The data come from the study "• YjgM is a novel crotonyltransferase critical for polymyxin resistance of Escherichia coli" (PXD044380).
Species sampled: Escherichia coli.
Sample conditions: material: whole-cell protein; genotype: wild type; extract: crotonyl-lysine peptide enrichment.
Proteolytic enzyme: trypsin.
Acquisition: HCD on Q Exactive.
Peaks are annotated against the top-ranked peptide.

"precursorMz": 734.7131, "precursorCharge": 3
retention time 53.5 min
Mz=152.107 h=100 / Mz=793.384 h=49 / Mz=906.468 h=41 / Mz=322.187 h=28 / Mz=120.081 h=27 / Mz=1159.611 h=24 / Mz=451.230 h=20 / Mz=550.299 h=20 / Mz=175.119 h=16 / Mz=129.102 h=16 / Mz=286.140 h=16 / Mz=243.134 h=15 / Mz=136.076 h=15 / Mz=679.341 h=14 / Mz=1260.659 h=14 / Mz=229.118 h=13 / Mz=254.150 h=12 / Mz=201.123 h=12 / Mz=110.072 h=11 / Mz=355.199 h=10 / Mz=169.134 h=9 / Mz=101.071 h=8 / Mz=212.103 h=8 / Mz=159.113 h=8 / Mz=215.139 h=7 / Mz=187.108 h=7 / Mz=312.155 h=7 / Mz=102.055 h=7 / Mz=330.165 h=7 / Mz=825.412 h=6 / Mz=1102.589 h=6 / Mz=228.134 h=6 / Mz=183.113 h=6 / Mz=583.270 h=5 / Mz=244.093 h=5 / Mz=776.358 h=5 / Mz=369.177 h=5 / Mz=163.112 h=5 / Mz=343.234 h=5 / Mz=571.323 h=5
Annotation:
793.384: y6
906.468: y7
322.187: y2
120.081: F immonium
1159.611: y9
451.230: y3
550.299: y4
175.119: y1
286.140: b3
243.134: internal-LE
679.341: y5
1260.659: y10
229.118: internal-DL
254.150: internal-GK(+68.03)
201.123: internal-DL-28
355.199: internal-TGK(+68.03)
159.113: internal-SV-28
215.139: internal-LT
187.108: internal-SV
312.155: internal-LES-18
102.055: E immonium
330.165: internal-LES
1102.589: y8
228.134: internal-LN
583.270: b6-18
244.093: internal-NE
776.358: y6-17
Candidate sequences:
- GDLESVLDLTGK(+68.03)LNEVEFR	0.99
PTMs: crotonylation on K12; Chemical formula: C97H156N24O34; Monoisotopic mass: 2201.1216 Da; Share of listed intensity explained: 67%; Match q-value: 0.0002; Species: Escherichia coli; Neutral mass: 2201.117 Da; Stretches of unproven order: G1-L3, E4-L9